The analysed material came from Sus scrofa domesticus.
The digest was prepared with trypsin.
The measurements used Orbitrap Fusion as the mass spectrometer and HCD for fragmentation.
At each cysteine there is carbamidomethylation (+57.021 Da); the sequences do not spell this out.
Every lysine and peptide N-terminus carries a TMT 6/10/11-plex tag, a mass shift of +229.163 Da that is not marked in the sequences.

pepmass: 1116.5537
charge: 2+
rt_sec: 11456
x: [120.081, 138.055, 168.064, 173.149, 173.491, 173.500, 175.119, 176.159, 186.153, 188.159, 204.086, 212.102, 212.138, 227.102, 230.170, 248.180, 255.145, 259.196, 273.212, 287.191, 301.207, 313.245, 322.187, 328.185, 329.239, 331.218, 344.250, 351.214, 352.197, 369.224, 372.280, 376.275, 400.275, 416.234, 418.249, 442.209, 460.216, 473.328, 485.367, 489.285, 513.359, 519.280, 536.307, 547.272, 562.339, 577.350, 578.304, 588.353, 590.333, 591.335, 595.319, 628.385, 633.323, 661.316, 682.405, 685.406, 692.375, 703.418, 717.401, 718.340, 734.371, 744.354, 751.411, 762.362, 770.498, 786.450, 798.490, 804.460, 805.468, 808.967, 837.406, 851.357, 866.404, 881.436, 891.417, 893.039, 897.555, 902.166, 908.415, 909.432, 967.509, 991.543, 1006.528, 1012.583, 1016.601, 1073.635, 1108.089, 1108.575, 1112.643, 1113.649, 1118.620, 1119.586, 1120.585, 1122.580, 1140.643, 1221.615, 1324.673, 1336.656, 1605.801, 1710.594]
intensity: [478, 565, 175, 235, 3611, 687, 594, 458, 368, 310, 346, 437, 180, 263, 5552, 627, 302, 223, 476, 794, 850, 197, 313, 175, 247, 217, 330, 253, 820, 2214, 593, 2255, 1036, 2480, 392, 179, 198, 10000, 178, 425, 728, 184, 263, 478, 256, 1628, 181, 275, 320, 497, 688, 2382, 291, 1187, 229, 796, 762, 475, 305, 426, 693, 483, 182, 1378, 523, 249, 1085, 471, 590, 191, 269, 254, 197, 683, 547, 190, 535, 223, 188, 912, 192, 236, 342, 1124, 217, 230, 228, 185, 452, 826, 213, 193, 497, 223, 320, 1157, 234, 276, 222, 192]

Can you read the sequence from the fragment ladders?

Precursor at m/z 1116.5537 and 2+, hence neutral mass 2231.093 Da.

y ladder (C-terminus first), start = water + proton (19.018):
y1 376.275: +357.257 = K(+229.16)
y2 473.328: +97.053 = P
y3 588.353: +115.025 = D
y4 717.401: +129.048 = E
From the last y ion up to MH+: 1514.70 = an unresolved gap

b series, reading in from the N-terminus, initial value a proton (1.007):
b1 301.207: +300.200 = A with the terminal +229.16
b2 416.234: +115.027 = D
b3 547.272: +131.038 = M
b4 661.316: +114.044 = N
b5 762.362: +101.046 = T
b6 909.432: +147.070 = F

Given the precursor mass, the b ion at 909.432 and the y ion at 717.401 break bonds that are 606.27 apart: an unresolved gap

What the steps support is ADMNTF{606.27}EDPK; they leave the rest open.

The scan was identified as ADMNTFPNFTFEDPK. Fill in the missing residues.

606.27 Da is PNFTF, whose residues add up to 606.280.
Its calculated mass is 2231.097 Da, and the precursor gives 2231.093.

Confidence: 0.99
Fragment ions: immonium F 120.081; whole tag 230.170; a1 273.212; b1 301.207; y1 376.275; b2 416.234; internal NTFP 460.216; y2 473.328; a3 519.280; b3 547.272; y3 588.353; a4 633.323; b4 661.316; y4 717.401; a5 734.371; b5-H2O 744.354; b5 762.362; a6 881.436; b6-H2O 891.417; b6 909.432
Likely interfering peptide: TSATLTWEPPLLDGGSK (2+, m/z 1116.12): b2 418.249; b3 489.285; y4 577.350; b4 590.333; y5 692.375; b5 703.418; b6 804.460; y9 1112.643; b8 1119.586